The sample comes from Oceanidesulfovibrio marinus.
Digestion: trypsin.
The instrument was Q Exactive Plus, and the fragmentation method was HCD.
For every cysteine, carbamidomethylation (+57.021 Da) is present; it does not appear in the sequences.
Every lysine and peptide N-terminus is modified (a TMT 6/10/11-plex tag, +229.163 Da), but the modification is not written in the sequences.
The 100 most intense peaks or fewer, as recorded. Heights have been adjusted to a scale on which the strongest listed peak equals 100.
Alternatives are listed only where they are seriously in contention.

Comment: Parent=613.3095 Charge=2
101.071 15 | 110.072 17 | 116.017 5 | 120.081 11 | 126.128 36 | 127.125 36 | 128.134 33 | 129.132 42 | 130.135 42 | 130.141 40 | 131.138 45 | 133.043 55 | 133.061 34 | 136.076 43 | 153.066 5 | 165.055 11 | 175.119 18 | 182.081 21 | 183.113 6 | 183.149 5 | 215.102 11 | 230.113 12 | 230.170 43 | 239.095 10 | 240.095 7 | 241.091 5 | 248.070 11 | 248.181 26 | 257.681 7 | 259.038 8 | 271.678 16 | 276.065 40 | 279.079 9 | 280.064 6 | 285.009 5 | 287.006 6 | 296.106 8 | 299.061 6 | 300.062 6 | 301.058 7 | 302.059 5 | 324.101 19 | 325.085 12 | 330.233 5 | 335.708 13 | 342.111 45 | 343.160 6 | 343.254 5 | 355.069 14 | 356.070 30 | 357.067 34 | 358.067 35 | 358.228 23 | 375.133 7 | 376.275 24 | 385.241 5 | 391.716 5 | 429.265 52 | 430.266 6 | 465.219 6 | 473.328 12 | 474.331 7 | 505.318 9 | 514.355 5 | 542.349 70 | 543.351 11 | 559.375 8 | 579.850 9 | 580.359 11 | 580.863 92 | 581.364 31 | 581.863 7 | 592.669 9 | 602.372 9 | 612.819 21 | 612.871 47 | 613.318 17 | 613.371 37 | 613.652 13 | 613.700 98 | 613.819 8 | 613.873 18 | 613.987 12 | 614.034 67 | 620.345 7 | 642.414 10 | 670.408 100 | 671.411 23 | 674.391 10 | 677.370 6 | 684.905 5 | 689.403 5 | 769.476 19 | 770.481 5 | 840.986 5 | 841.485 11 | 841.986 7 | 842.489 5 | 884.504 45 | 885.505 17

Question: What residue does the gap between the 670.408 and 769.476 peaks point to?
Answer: For a gap of 99.068, the match is valine (V), with residue mass 99.068.

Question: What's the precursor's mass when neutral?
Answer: The expression (m/z − 1.00728) × 2 evaluates to 1224.604 Da.

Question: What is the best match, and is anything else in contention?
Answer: QALQVDCY
Assignment confidence: 99%

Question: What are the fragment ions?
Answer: b4 670.408, b3 542.349, Imm-C(cam) 133.043, b2 429.265, b6 884.504, y2 342.111, reporter 131.138, Imm-Y 136.076, cleaved tag 230.170, reporter 130.135, reporter 129.132, reporter 130.141, reporter 127.125, reporter 126.128, reporter 128.134, b1 358.228, b4 iso1 671.411, y1 182.081, b5 769.476, y2-H2O 324.101, b6 iso1 885.505, Imm-Q 101.071, b3 iso1 543.351, a4 642.414, internal VDC 375.133, internal QVD 343.160, b2 iso1 430.266, a3 514.355, b5 iso1 770.481, a1 330.233

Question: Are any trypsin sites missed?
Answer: None were missed.

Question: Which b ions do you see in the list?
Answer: b1, b2, b3, b4, b5 and b6.

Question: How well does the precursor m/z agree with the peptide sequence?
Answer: Computed m/z 613.3079, giving +2.7 ppm error.